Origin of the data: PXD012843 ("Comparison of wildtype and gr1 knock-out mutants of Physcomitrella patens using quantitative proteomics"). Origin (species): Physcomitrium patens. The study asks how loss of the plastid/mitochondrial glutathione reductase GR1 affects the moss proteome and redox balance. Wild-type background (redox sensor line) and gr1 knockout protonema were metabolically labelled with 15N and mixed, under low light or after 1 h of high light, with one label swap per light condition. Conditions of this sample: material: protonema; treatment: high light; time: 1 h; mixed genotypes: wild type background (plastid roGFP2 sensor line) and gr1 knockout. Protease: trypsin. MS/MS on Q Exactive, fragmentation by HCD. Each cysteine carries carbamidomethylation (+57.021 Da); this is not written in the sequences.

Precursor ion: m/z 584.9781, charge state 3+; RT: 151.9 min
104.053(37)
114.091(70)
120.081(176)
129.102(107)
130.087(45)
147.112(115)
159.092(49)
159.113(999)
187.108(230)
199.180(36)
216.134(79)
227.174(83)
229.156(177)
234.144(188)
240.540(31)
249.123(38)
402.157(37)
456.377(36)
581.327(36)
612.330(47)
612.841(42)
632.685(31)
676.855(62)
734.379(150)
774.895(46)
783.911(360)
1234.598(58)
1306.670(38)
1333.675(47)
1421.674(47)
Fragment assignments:
159.113 → a2+
783.911 → y13++
187.108 → b2+
234.144 → y2+
120.081 → imm F
734.379 → y12++
147.112 → y1+
129.102 → y1-H2O+
216.134 → y2-H2O+
676.855 → y11++
774.895 → y13-H2O++
130.087 → y1-NH3+
249.123 → int FT
581.327 → y5+
Candidates:
#1 SVVDELRPEFTFVSK, 90%
PTMs: none
Mass error: +1.7 ppm
Measured neutral mass: 1751.912 Da
Stretches of unproven order: S1-V2, E5-F10, T11-V13